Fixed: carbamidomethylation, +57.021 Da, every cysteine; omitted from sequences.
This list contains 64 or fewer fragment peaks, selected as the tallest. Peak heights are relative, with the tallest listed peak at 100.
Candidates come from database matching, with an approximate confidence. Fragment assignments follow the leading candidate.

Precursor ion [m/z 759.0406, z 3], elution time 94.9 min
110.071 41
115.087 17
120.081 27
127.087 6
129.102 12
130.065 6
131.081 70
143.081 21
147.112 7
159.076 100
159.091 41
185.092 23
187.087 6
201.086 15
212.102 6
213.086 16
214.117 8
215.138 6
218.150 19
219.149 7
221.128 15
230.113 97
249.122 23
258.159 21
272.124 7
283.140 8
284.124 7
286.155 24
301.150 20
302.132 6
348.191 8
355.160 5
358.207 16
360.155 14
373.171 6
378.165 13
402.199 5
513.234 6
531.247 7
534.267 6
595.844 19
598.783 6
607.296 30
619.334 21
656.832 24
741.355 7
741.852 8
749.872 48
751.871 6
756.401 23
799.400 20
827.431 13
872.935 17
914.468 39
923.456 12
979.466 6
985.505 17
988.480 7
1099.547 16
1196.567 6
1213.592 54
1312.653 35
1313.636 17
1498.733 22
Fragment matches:
| m/z | ion |
|---|---|
| 159.076 | b2+ |
| 230.113 | b3+ |
| 131.081 | a2+ |
| 1213.592 | y12+ |
| 749.872 | y14++ |
| 110.071 | immonium H |
| 159.091 | immonium W |
| 914.468 | y9+ |
| 1312.653 | y13+ |
| 607.296 | y12++ |
| 120.081 | immonium F |
| 286.155 | int(VW) |
| 656.832 | y13++ |
| 249.122 | int(TF) |
| 756.401 | y7+ |
| 1498.733 | y14+ |
| 143.081 | int(AA) |
| 619.334 | y6+ |
| 258.159 | int(VW-CO) |
| 301.150 | b4+ |
| 799.400 | y15++ |
| 218.150 | y2+ |
| 985.505 | y10+ |
| 115.087 | int(AA-CO) |
| 872.935 | y16++ |
| 1099.547 | y11+ |
| 221.128 | int(TF-CO) |
| 201.086 | int(AE) |
| 360.155 | int(ETF-H2O) |
| 827.431 | y8+ |
| 378.165 | int(ETF) |
| 129.102 | y1-H2O+ |
| 923.456 | y17++ |
| 348.191 | int(TFV) |
| 741.852 | y14-NH3++ iso1 |
| 214.117 | int(VN) |
| 283.140 | b4-H2O+ |
| 741.355 | y14-NH3++ |
| 272.124 | int(AAE) |
| 284.124 | int(AET-H2O) |
| 147.112 | y1+ |
| 531.247 | b6+ |
| 534.267 | int(TFVW) |
| 373.171 | int(AAET) |
| 212.102 | b3-H2O+ |
| 598.783 | y12-NH3++ |
| 513.234 | b6-H2O+ |
| 1196.567 | y12-NH3+ |
| 979.466 | y18-NH3++ |
| 302.132 | int(AET) |
| 402.199 | int(SQSV) |
Best match: SAAAETFVWVNNASAHSQSVAK (prob. 99%)
Modifications: none; Formula: C99H151N29O33; Calculated mass: 2274.1029 Da; Source protein: PH and SEC7 domain-containing protein 3 (PSD3, Q9NYI0); Species: Homo sapiens; Measured neutral mass: 2274.100 Da

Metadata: Sample from Homo sapiens. Experimental condition: material: cultured cells; method: SILAC triplex (light, medium, heavy), Q Exactive HCD DDA; mixed cell types: embryonic stem cells, embryonic stem cell-derived MSC, bone marrow-derived MSC; extract: cytosolic protein fraction; fraction: 8. Proteins were subjected to digestion with trypsin. Dissociation method: HCD.